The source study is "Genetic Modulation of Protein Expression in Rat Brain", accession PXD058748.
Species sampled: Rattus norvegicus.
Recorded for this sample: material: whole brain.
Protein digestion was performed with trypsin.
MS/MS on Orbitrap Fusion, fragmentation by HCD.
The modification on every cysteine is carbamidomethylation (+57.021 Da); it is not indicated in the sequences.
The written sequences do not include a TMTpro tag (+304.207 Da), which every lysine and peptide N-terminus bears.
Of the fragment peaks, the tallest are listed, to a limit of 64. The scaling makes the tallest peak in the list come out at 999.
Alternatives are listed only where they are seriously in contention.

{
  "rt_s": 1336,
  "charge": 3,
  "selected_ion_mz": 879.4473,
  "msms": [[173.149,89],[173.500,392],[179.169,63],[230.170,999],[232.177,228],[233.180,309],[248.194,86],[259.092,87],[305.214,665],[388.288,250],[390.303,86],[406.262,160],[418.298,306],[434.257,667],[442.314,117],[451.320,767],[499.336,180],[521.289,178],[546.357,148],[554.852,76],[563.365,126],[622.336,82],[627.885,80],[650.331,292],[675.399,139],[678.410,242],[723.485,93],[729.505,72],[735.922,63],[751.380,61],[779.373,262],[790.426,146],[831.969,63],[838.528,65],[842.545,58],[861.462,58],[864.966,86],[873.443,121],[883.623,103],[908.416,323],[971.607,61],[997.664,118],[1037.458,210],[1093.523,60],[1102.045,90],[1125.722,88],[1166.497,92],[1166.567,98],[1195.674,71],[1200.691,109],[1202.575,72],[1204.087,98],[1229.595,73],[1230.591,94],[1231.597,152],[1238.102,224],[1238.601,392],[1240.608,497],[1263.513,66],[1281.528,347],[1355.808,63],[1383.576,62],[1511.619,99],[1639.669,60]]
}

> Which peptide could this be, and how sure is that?
ESEEEEEDTEQNKK, probability 99%

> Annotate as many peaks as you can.
y1 +K (451.320), y2 +K (883.623), y2^2+ (442.314), y3 +N (997.664), y3^2+ (499.336), y4 +Q (1125.722), y4^2+ (563.365), y5^2+ +E (627.885), y6 +T (1355.808), y6^2+ (678.410), y7^2+ +D (735.922), y9^2+ +EE (864.966), y13^2+ (1102.045), b1 +E (434.257), b2 +S (521.289), b3 +E (650.331), b4 +E (779.373), b5 +E (908.416), b6 +E (1037.458), b7 +E (1166.497), b8 +D (1281.528), b10 +TE (1511.619), b11 +Q (1639.669), b13^2+ +NK (1093.523), y4-17^2+ (554.852), b8-18 (1263.513), a1 (406.262), a3 (622.336), a4 (751.380), precursor-18^3+ (873.443), internal-EE (259.092), cleaved tag (305.214)

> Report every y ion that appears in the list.
y1, y2, y3, y4, y5, y6, y7, y9 and y13.

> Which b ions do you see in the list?
b1, b2, b3, b4, b5, b6, b7, b8, b10, b11 and b13.